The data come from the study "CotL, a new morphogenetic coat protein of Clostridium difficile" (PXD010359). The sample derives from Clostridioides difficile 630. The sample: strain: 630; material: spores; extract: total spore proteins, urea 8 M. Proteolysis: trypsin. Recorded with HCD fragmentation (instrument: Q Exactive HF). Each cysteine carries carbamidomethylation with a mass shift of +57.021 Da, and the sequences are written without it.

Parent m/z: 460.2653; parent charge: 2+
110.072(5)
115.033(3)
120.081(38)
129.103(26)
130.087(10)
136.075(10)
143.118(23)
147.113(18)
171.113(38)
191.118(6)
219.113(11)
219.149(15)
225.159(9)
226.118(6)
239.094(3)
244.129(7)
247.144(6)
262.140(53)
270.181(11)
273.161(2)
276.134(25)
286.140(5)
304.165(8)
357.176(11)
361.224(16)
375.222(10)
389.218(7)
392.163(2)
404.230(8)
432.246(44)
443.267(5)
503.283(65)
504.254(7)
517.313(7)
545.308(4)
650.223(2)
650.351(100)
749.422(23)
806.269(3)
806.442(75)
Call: LGVFAGIDK
Match confidence: firm, 99%
Modifications: none
Formula: C43H70N10O12
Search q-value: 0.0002
Protein: 3-hydroxyacyl-[acyl-carrier-protein] dehydratase FabZ (fabZ, Q18CL9)
Position in protein: 82-90
Species: Clostridioides difficile
Measured neutral mass: 918.516 Da
Order taken from the database: none
Fragment annotation: y1 147.113; y2 262.140; y3 375.222; y4 432.246; y5 503.283; y6 650.351; y7 749.422; y8 806.442; b2 171.113; b3 270.181; b6 545.308; y1-H2O 129.103; y1-NH3 130.087; y2-H2O 244.129; a2 143.118; a6 517.313; internal-FA-CO 191.118; internal-FA 219.113; internal-VF-CO 219.149; internal-VF 247.144; internal-FAG 276.134; internal-GID 286.140; internal-GVF 304.165; internal-AGID 357.176; internal-FAGI 389.218; F immonium 120.081